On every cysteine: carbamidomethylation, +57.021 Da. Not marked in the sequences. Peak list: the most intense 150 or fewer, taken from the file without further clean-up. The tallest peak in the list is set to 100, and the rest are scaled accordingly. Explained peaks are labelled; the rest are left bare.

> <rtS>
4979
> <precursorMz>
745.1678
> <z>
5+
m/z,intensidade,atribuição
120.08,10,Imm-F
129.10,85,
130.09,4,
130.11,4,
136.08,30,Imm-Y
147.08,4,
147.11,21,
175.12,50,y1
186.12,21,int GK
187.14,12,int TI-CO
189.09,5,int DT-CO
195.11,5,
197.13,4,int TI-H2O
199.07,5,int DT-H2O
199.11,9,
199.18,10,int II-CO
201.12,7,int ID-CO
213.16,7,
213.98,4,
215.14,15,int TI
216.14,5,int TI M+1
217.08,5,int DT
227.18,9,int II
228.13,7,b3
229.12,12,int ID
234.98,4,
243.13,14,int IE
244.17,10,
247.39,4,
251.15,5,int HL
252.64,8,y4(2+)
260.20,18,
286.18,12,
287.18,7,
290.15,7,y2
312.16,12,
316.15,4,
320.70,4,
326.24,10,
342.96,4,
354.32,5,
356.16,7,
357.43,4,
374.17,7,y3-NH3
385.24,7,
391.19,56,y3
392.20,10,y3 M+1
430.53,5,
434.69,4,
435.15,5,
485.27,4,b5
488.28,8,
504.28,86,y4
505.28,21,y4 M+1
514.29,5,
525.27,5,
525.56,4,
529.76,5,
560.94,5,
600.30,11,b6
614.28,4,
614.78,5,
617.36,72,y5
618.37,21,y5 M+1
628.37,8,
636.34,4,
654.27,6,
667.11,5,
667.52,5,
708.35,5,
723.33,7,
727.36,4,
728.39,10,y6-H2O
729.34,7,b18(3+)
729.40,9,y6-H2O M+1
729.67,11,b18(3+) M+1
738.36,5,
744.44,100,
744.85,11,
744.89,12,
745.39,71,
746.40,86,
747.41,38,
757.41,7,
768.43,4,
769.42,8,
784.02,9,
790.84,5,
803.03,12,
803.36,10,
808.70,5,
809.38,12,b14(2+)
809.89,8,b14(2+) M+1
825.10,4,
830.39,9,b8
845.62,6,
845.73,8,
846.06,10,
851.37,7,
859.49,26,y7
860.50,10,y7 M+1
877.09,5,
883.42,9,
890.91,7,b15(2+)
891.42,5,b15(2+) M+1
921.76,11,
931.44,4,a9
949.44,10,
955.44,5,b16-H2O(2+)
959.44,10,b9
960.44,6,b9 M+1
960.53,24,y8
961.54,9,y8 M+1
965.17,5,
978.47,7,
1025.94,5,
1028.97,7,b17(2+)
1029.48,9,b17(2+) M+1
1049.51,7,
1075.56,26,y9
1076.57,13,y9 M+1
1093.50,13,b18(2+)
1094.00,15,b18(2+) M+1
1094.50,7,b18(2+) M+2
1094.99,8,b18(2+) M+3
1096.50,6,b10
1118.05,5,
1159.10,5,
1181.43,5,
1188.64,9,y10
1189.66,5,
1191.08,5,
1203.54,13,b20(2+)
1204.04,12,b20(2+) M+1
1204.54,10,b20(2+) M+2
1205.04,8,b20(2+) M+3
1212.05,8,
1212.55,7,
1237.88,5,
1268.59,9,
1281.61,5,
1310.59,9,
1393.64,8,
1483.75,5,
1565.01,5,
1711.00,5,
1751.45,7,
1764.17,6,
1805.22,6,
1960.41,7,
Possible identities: {"GGIKEDTEEHHLRDYFEEYGKIDTIEIITDR": "99%"}
PTMs: none
Formula: C163H249N43O57
Calculated mass: 3720.7907 Da
Precursor error: +3.2 ppm
Intensity explained: 47%
Source protein: Heterogeneous nuclear ribonucleoproteins A2/B1 (HNRNPA2B1, P22626)
Taxon: Homo sapiens

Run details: Sample source (organism): Homo sapiens. Sample details: clinical group: histologically normal; time: fetal; material: liver; extract: basic reversed-phase peptide fractionation; method: basic reversed-phase fractionation, LTQ Orbitrap Elite; fraction: 06. MS2 fragmentation method: HCD.